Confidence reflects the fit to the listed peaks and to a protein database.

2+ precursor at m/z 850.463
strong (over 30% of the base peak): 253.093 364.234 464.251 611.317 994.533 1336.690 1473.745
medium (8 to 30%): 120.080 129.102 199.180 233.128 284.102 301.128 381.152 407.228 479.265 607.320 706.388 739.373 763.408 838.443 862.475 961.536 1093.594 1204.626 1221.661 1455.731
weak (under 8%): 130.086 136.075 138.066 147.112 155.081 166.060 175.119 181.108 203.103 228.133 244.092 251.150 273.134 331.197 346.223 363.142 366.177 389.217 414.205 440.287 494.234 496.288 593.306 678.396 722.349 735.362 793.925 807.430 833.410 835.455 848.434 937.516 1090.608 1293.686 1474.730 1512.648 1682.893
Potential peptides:
1) LLHDQVGVVQFGPYK [near certain]
Mods: none; Formula: C80H122N20O21; Calculated monoisotopic mass: 1698.9093 Da; From protein: Coatomer subunit alpha (Copa, G3V6T1); Precursor neutral mass: 1698.911 Da
Assignments: 120.080 -> imm(F); 129.102 -> y1-H2O; 130.086 -> y1-NH3; 136.075 -> imm(Y); 147.112 -> y1; 155.081 -> internal-GP; 199.180 -> a2; 228.133 -> internal-QV; 244.092 -> internal-DQ; 251.150 -> internal-LH; 253.093 -> internal-HD; 346.223 -> b3-H2O; 364.234 -> b3; 366.177 -> internal-LHD; 381.152 -> internal-HDQ; 389.217 -> y3-H2O; 407.228 -> y3; 464.251 -> y4; 479.265 -> b4; 494.234 -> internal-LHDQ; 607.320 -> b5; 611.317 -> y5; 678.396 -> a6; 706.388 -> b6; 722.349 -> y6-NH3; 739.373 -> y6; 763.408 -> b7; 793.925 -> y14++; 838.443 -> y7; 862.475 -> b8; 937.516 -> y8; 961.536 -> b9; 994.533 -> y9; 1093.594 -> y10; 1204.626 -> y11-NH3; 1221.661 -> y11; 1293.686 -> b12; 1336.690 -> y12; 1455.731 -> y13-H2O; 1473.745 -> y13

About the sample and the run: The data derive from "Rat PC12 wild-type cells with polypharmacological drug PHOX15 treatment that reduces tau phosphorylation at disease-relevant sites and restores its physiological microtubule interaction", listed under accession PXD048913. Sample from Rattus norvegicus. The proteins were cleaved with trypsin. The instrument in this experiment was Q Exactive.